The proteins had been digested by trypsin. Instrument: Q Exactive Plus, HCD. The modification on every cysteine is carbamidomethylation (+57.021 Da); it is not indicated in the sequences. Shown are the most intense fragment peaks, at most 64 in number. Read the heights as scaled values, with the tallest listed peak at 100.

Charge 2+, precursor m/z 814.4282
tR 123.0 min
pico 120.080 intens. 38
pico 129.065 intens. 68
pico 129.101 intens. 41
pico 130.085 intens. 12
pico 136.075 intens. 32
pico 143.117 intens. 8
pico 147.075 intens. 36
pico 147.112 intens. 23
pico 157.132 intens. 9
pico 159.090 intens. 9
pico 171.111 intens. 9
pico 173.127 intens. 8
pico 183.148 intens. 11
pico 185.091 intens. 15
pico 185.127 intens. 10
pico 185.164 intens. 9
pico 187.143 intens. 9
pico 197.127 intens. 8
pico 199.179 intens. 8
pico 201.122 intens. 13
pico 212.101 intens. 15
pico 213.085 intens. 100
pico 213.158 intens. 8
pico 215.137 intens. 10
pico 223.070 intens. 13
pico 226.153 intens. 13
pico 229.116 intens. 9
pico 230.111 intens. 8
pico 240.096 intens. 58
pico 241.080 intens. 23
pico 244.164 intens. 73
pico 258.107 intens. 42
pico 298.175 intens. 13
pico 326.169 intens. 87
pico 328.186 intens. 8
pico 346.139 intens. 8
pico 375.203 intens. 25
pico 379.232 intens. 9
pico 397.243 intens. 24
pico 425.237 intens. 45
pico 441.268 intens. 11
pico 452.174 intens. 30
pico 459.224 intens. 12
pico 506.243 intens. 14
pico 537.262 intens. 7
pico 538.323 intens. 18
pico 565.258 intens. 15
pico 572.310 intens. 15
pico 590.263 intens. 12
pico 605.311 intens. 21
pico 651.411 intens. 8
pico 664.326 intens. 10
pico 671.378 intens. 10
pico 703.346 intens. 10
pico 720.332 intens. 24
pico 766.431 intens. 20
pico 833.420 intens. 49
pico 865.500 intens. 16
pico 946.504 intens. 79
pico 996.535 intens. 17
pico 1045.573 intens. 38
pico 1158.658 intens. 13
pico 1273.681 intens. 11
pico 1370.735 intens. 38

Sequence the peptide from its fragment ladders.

The precursor's neutral mass is 1626.842 Da, given m/z 814.4282 and charge 2+.

y series | from C-terminus | start H2O + H+ (19.018):
y1 147.112: +128.094 = K
y2 244.164: +97.052 = P
y3 375.203: +131.039 = M
y4 506.243: +131.040 = M
y5 605.311: +99.068 = V
y6 720.332: +115.021 = D
y7 833.420: +113.088 = L/I
y8 946.504: +113.084 = L/I
y9 1045.573: +99.069 = V
y10 1158.658: +113.085 = L/I
y11 1273.681: +115.023 = D
y12 1370.735: +97.054 = P
From the last y ion to the whole peptide (MH+): 257.11 = a gap consistent with A + W, or E + Q

Combined: <257.11>PDLVLLDVMMPK. These steps give only the mass of each gap. L = Leu or Ile.

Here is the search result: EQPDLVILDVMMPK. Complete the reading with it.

Gap 257.11 -> EQ (257.101)
The whole peptide comes to 1626.836 Da, against 1626.842 measured.

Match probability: 0.99
Marked peaks:
129.101: y(1)-H2O
130.085: y(1)-NH3
147.112: y(1)
185.091: internal-PD-CO
185.164: internal-LV-CO
201.122: internal-DL-CO
213.085: internal-PD
213.158: internal-LV
226.153: y(2)-H2O
229.116: internal-DL
230.111: a(2)
240.096: b(2)-H2O
241.080: b(2)-NH3
244.164: y(2)
258.107: b(2)
326.169: internal-PDL
328.186: internal-DLV
346.139: internal-DVM
375.203: y(3)
425.237: internal-PDLV
441.268: internal-DLVI
452.174: b(4)-H2O
459.224: internal-LDVM
506.243: y(4)
538.323: internal-PDLVI
565.258: b(5)-H2O
605.311: y(5)
664.326: b(6)-H2O
720.332: y(6)
833.420: y(7)
946.504: y(8)
1045.573: y(9)
1158.658: y(10)
1273.681: y(11)
1370.735: y(12)